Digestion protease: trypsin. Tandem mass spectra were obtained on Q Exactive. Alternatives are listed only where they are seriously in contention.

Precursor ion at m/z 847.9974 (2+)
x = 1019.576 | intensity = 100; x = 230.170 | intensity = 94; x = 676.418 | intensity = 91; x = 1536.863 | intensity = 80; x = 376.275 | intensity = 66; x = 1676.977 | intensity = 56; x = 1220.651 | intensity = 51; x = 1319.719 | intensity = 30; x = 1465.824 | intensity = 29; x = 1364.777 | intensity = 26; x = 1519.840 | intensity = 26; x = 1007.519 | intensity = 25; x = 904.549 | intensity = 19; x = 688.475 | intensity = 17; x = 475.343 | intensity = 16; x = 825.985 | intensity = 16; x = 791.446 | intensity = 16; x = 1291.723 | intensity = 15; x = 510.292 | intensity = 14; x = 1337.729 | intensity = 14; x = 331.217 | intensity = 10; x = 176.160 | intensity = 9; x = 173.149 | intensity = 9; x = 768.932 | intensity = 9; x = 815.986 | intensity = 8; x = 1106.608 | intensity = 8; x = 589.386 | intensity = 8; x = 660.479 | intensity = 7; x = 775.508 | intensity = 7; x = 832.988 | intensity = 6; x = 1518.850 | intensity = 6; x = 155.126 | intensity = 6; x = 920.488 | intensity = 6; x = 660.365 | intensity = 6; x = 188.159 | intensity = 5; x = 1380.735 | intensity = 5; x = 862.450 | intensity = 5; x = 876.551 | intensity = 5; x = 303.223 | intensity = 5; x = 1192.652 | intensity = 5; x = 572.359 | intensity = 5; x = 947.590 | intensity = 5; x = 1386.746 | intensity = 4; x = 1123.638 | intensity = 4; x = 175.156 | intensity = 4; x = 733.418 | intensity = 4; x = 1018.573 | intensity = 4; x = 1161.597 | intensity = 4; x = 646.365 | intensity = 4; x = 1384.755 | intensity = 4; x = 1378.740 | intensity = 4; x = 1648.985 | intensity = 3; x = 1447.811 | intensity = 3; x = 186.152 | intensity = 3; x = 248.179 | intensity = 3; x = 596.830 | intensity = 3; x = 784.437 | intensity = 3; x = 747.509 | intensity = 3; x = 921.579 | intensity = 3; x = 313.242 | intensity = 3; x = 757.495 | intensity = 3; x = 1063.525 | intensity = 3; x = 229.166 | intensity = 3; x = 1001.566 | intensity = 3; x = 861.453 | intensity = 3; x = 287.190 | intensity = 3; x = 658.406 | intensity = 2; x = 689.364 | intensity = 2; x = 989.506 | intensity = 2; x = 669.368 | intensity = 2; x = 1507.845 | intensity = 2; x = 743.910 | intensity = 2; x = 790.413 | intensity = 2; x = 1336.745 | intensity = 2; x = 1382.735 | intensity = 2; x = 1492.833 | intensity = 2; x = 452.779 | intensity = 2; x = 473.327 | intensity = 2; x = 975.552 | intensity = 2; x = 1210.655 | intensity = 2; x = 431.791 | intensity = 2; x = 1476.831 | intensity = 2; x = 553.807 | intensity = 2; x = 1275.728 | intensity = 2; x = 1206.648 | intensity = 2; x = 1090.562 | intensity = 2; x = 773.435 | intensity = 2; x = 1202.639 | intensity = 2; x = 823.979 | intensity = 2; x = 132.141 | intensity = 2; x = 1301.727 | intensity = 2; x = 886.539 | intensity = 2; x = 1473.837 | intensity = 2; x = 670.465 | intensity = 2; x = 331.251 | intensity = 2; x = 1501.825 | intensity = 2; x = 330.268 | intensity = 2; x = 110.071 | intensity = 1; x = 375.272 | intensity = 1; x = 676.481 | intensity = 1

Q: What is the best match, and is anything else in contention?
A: {"[TMT6plex]-TK[TMT6plex]SEDSNVK[TMT6plex]": "near certain, 99%"}

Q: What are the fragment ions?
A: 376.275 y(1); 475.343 y(2); 589.386 y(3); 676.418 y(4); 791.446 y(5); 920.488 y(6); 1007.519 y(7); 1364.777 y(8); 331.217 b(1); 688.475 b(2); 775.508 b(3); 904.549 b(4); 452.779 b(4)++; 1019.576 b(5); 510.292 b(5)++; 1106.608 b(6); 553.807 b(6)++; 1220.651 b(7); 1319.719 b(8); 660.365 b(8)++; 572.359 y(3)-NH3; 658.406 y(4)-H2O; 773.435 y(5)-H2O; 989.506 y(7)-H2O; 670.465 b(2)-H2O; 757.495 b(3)-H2O; 886.539 b(4)-H2O; 1001.566 b(5)-H2O; 1202.639 b(7)-H2O; 303.223 a(1); 660.479 a(2); 747.509 a(3); 876.551 a(4); 1192.652 a(7); 1291.723 a(8); 689.364 int K[TMT6plex]SED; 230.170 intact tag

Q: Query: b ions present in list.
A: b1, b2, b3, b4, b5, b6, b7 and b8.

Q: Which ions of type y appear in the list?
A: y1, y2, y3, y4, y5, y6, y7 and y8.